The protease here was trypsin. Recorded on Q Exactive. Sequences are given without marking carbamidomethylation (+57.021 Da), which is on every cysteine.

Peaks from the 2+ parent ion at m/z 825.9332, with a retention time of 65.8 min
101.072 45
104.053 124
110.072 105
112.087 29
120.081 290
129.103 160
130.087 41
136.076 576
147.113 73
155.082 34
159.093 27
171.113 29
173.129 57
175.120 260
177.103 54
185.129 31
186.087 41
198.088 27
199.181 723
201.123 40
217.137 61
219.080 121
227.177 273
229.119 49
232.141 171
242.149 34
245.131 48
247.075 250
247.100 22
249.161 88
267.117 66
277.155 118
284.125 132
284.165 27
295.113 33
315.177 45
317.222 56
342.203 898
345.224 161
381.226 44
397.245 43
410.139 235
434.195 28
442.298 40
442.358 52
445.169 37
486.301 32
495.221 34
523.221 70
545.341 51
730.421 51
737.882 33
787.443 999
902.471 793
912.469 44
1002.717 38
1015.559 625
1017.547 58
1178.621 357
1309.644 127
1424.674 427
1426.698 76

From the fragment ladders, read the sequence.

The uncharged mass of the precursor at m/z 825.9332 (2+) is 1649.852 Da.

The y-ion series, read from the C-terminus, with a start of 19.018 (water plus a proton):
y1 175.120: +156.102 = R
y2 232.141: +57.021 = G
y3 345.224: +113.083 = L/I
y5 545.341: +200.117 = a gap that fits L/I + S, or T + V (order open)
y7 730.421: +185.080 = a gap that fits A + N, or G + Q (order open)
y8 787.443: +57.022 = G
y9 902.471: +115.028 = D
y10 1015.559: +113.088 = L/I
y11 1178.621: +163.062 = Y
y12 1309.644: +131.023 = M
y13 1424.674: +115.030 = D
Spacing between the final y ion and MH+: 226.19 = perhaps L/I + L/I

Take a proton (1.007) as the start and read the b series from the N-terminus:
b2 227.177: +226.170 = perhaps L/I + L/I
b3 342.203: +115.026 = D

Partial sequence: [gap 226.170]DMYLDG[gap 185.080][gap 200.117]LGR. Leu and Ile weigh the same, so both are written L.

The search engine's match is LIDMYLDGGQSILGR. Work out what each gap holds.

226.170 = LI (calculated 226.168)
185.080 = GQ (calculated 185.080)
200.117 = SI (calculated 200.116)
Calculated mass 1649.845 Da; observed 1649.852 Da.

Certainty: 0.99
Assigned peaks: 101.072 (immonium Q); 104.053 (immonium M); 112.087 (immonium R-NH3); 136.076 (immonium Y); 171.113 (internal-LG); 173.129 (internal-SI-CO); 175.120 (y1); 186.087 (internal-GQ); 199.181 (a2); 201.123 (internal-SI); 219.080 (internal-DM-CO); 227.177 (b2); 229.119 (internal-ID); 232.141 (y2); 247.075 (internal-DM); 249.161 (internal-YL-CO); 267.117 (internal-MY-CO); 277.155 (internal-YL); 295.113 (internal-MY); 342.203 (b3); 345.224 (y3); 410.139 (internal-DMY); 523.221 (internal-IDMY); 545.341 (y5); 730.421 (y7); 787.443 (y8); 902.471 (y9); 1015.559 (y10); 1178.621 (y11); 1309.644 (y12); 1424.674 (y13)